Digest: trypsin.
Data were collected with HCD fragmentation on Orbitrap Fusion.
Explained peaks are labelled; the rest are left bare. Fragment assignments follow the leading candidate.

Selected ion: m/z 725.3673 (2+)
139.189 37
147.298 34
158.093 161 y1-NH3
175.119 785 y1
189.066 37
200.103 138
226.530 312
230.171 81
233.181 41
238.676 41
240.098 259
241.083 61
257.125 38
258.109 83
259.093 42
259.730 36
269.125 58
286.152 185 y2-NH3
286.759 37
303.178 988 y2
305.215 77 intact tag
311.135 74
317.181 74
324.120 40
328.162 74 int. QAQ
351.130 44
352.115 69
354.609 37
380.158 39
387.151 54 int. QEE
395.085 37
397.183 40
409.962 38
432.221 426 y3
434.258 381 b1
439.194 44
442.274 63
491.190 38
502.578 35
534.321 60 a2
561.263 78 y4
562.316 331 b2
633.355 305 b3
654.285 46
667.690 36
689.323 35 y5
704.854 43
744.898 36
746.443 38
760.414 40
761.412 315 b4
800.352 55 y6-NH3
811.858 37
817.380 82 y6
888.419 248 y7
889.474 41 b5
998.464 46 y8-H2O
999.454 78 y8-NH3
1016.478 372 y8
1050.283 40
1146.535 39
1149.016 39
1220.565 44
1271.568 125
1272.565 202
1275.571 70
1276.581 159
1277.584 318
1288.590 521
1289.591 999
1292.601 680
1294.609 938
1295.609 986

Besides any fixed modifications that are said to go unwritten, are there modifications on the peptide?
Yes, report a TMTpro tag on the N-terminus.

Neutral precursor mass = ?
1448.720 Da [(m/z − 1.00728) × 2].

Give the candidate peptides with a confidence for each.
(tmtpro)-EQAQQEEQR (prob. 99%)

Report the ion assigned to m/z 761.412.
Peak m/z 761.412 -> b4: the first 4 residues (EQAQ), charge 1+.

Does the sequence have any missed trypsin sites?
Zero missed sites.

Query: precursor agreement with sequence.
Compared with the calculated m/z (725.3663), the error amounts to +1.4 ppm.

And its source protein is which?
Transcription factor EB (Tfeb, A0A8I6ATP3), residues 166 to 174.